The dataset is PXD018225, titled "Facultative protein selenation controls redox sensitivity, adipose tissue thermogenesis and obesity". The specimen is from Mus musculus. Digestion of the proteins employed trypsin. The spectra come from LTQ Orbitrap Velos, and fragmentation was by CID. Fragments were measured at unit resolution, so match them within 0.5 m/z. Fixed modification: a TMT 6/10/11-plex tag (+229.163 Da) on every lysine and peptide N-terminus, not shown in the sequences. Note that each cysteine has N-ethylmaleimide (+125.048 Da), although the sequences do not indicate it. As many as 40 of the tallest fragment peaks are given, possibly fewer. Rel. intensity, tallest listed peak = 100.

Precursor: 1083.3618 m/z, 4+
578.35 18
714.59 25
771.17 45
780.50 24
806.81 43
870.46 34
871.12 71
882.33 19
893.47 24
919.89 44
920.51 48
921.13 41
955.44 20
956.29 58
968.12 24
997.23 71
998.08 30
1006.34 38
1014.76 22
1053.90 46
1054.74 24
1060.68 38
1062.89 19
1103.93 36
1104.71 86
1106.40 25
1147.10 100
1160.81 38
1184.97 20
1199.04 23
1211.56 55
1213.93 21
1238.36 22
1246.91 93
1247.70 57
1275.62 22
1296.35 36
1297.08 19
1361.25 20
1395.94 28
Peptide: SKPVTTPEEIAQVATISANGDKDIGNIISDAMK, probability 99%
PTMs: only the fixed ones
Formula: C177[13C]16H325N43[15N]4O61S
Precursor error: +6.2 ppm
Explained intensity: 45%
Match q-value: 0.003
Order not shown by the fragments: S1-E9, A11-Q12, A18-N19, G20-N26, I28-D30, A31-K33
Assigned peaks: 578.35 is y3, 893.47 is y6, 1006.34 is y7, 968.12 is y14(2+), 1060.68 is y16(2+), 1103.93 is y17(2+), 1160.81 is y18(2+), 1211.56 is y19(2+), 1246.91 is y20(2+), 1296.35 is y21(2+), 1395.94 is y23(2+), 714.59 is b9(2+), 919.89 is b13(2+), 955.44 is b14(2+), 1062.89 is b16(2+), 1106.40 is b17(2+), 1199.04 is b19(2+), 771.17 is b3 or b10(2+), 870.46 is b4 or b12(2+), 1275.62 is b21-H2O(2+) or b31(3+)